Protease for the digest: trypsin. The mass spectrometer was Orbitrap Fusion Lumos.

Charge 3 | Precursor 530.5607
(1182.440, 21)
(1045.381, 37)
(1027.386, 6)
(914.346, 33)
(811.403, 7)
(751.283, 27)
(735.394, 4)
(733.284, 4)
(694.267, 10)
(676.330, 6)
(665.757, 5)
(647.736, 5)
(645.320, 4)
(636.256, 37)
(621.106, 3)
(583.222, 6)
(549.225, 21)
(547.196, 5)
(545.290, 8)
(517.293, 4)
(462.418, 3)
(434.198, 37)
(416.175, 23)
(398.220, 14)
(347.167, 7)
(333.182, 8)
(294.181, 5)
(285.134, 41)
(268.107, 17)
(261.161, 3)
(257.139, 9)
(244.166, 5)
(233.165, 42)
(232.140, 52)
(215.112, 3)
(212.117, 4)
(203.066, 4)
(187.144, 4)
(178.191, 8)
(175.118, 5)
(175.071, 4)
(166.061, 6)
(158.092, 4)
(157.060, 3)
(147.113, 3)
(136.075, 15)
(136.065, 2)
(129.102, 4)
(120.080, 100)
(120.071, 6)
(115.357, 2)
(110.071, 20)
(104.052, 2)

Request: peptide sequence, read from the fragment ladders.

Given a precursor m/z of 530.5607 and a charge of 3+, the neutral mass equals 1588.660 Da.

y ladder from the C-terminus, baseline water + proton = 19.018:
y1 175.118: +156.100 = R
y2 232.140: +57.022 = G
y3 347.167: +115.027 = D
y4 434.198: +87.031 = S
y5 549.225: +115.027 = D
y6 636.256: +87.031 = S
y7 751.283: +115.027 = D
y8 914.346: +163.063 = Y
y9 1045.381: +131.035 = M
y10 1182.440: +137.059 = H
Whole peptide (MH+) minus the last y ion: 407.23 = a gap (residues unknown)

b ladder (N-terminus first), start = proton (1.007):
b2 261.161: +260.154 = a mass that would fit F + L/I
b4 545.290: +284.129 = a mass that would fit F + H
b5 676.330: +131.040 = M

The complement of y 1182.440 lies 147.07 from b 261.161: F

Reading, N- to C-terminus: [260.154]FHMYDSDSDGR (unresolved stretches are given as masses).

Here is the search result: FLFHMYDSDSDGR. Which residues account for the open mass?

FL weighs 260.152, for the gap of 260.154.
Peptide mass: 1588.662 Da (calculated).

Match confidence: 99%
Peak annotations: 120.080: imm(F), 232.140: y2, 233.165: a2, 285.134: FH internal, 434.198: y4, 1045.381: y9, 636.256: y6, 914.346: y8, 751.283: y7, 416.175: FHM internal, 1182.440: y10, 549.225: y5, 110.071: imm(H), 136.075: imm(Y), 398.220: LFH internal, 257.139: FH-CO internal, 545.290: b4, 347.167: y3, 676.330: b5, 547.196: HMYD internal, 175.118: y1, 517.293: a4, 158.092: y1-NH3, 203.066: DS internal, 175.071: DS-CO internal, 215.112: y2-NH3, 261.161: b2, 104.052: imm(M)